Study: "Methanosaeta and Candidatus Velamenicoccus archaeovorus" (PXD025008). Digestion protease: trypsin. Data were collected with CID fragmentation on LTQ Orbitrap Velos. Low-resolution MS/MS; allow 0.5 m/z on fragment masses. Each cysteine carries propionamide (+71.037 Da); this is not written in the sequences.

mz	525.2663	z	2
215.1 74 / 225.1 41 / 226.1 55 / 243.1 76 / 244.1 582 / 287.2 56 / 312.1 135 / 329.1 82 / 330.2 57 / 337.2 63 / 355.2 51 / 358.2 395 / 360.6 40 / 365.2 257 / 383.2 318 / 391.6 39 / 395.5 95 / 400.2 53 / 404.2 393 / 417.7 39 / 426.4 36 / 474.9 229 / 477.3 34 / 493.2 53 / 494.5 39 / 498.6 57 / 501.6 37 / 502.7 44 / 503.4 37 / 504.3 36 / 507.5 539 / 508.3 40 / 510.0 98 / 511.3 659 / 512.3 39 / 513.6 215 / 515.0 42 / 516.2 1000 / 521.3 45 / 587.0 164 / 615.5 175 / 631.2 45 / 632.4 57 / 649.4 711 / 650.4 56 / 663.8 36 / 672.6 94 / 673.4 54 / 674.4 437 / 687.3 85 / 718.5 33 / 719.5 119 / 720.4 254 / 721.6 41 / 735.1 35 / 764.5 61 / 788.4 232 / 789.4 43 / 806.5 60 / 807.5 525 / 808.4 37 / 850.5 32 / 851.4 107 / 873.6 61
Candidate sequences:
1) ELSAQYNPK (99%)
Chemical formula: C46H72N12O16
Theoretical neutral mass: 1048.5189 Da
Mass error: -0.8 ppm
Matched intensity: 63%
Cleavages seen: 6 of 8
Observed mass: 1048.518 Da
Residues whose order the peaks leave open: E1-L2, P8-K9
Assignments: y2 (244.1) | y3 (358.2) | y4 (521.3) | y5 (649.4) | y6 (720.4) | y7 (807.5) | y7 2+ (404.2) | b2 (243.1) | b7 (806.5) | y5-NH3 (632.4) | b2-H2O (225.1) | b3-H2O (312.1) | b4-H2O (383.2) | b5-H2O (511.3) | b6-H2O (674.4) | b7-H2O (788.4) | a2 (215.1) | parent-H2O 2+ (516.2) | y5 iso1 (650.4) | y6 iso1 (721.6) | y7 iso1 (808.4)